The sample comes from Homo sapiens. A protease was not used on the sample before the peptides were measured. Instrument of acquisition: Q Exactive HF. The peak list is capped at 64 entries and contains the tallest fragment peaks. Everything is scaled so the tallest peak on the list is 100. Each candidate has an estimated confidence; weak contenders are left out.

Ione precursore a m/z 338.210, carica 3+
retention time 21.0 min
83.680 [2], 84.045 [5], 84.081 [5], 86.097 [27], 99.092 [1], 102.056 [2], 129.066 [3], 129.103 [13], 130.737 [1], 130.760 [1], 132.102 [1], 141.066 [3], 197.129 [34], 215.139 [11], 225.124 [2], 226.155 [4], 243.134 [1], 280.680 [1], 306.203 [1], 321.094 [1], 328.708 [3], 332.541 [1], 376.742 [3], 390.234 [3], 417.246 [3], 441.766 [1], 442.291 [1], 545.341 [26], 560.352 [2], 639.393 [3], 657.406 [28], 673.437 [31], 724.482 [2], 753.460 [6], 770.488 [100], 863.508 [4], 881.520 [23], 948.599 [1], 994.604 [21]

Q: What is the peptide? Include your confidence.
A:
* ELPKKREL, probability 99%

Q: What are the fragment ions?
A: 770.488 -> y(6), 673.437 -> y(5), 86.097 -> L/I immonium, 545.341 -> y(4), 881.520 -> b(7), 215.139 -> a(2), 753.460 -> y(6)-NH3, 84.045 -> E-H2O immonium, 84.081 -> K-NH3 immonium, 863.508 -> b(7)-H2O, 226.155 -> internal-PK, 328.708 -> y(5)-NH3++, 376.742 -> b(6)++, 417.246 -> y(3), 639.393 -> internal-PKKRE, 102.056 -> a(1), 225.124 -> b(2)-H2O, 442.291 -> y(7)++, 243.134 -> b(2), 132.102 -> y(1)

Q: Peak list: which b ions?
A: b2, b6 and b7.